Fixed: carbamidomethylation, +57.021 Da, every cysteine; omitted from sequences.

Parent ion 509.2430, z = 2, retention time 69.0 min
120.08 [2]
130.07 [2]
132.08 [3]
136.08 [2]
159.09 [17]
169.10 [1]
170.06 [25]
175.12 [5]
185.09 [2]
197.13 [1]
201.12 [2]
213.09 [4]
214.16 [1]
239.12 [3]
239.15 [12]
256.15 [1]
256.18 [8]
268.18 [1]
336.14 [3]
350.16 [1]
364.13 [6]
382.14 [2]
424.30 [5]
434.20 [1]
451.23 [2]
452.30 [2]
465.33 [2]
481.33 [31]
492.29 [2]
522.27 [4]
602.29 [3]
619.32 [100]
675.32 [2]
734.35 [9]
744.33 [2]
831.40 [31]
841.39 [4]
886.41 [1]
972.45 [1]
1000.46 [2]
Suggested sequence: WPDPAFER (confident, 99%)
Calculated monoisotopic mass: 1016.4716 Da
Bond coverage: 6 of 7
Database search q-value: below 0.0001
Matched peaks: imm(F) at 120.08, imm(W) at 159.09, int PA at 169.10, y1 at 175.12, int PD-28 at 185.09, int PD at 213.09, a2 at 256.15, y3-17 at 434.20, y3 at 451.23, y4 at 522.27, y5-17 at 602.29, y5 at 619.32, y6 at 734.35, y7 at 831.40

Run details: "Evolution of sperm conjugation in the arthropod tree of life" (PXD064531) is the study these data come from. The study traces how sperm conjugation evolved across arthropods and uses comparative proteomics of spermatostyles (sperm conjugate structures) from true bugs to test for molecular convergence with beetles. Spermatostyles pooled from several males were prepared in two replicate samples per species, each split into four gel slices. Experimental condition: organism: Cuerna striata; material: spermatostyles (pooled from several males); extract: SDS-PAGE gel slice, in-gel tryptic digest; fraction: gel slice 2. Enzymatic digestion was performed using trypsin. Mass spectrometer used: Orbitrap Fusion Lumos.